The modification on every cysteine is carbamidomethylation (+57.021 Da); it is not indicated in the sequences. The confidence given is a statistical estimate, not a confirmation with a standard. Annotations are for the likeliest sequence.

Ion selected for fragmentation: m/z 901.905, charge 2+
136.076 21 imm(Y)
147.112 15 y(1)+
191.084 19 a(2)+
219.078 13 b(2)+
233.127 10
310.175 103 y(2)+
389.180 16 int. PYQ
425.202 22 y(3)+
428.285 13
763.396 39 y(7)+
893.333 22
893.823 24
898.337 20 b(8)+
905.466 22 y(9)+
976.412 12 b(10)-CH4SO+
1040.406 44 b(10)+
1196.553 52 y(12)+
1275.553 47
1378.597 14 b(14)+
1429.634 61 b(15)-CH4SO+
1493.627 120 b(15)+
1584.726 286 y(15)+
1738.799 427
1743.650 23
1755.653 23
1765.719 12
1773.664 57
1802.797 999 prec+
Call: M[+15.9949]APYQGPDAAPGALDYK, carrying a sodium ion in place of a proton (+21.982 Da) at an undetermined site (40%)

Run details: Biological source: Mus musculus. Sample conditions: material: CD4+ effector T cells; extract: Strep-Tactin affinity purification of PD-1 complexes. Digested with trypsin. The instrument in this experiment was Orbitrap Fusion Lumos. Processing: isotope clusters collapsed and converted to charge 1; other peaks left as measured.